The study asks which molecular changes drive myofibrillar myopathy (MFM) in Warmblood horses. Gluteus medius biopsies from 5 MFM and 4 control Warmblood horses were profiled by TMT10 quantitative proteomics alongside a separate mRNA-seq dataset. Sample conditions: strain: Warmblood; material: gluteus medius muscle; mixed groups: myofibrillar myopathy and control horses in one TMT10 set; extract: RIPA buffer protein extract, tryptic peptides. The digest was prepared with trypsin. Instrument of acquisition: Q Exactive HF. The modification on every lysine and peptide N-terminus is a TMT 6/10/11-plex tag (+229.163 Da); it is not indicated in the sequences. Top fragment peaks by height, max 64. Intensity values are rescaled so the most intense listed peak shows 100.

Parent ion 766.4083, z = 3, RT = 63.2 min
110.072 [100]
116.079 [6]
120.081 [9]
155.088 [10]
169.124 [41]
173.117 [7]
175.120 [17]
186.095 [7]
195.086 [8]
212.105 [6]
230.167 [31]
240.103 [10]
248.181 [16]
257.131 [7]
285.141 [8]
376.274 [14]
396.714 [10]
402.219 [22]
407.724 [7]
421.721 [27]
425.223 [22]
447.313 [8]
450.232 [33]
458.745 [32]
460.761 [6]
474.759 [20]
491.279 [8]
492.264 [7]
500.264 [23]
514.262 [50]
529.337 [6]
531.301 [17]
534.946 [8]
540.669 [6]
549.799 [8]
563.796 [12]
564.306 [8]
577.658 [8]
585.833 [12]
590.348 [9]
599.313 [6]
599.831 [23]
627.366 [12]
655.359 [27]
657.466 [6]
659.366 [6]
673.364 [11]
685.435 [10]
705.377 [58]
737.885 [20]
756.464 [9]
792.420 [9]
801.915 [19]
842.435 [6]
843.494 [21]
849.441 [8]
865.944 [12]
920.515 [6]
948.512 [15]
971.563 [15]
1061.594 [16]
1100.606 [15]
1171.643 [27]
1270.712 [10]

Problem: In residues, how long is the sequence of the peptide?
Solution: A total of 20 residues.

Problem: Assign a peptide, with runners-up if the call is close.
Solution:
* GFGVDHGQVAEQSAGVLQLR	high

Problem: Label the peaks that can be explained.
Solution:
- 110.072: imm. H
- 120.081: imm. F
- 175.120: y1
- 195.086: internal-HG
- 230.167: intact tag
- 421.721: b6++
- 450.232: b7++
- 491.279: b3
- 514.262: b8++
- 563.796: b9++
- 564.306: b9++ isotope
- 590.348: b4
- 599.313: b10++
- 685.435: y6
- 705.377: b5
- 842.435: b6
- 971.563: y9
- 1100.606: y10
- 1171.643: y11
- 1270.712: y12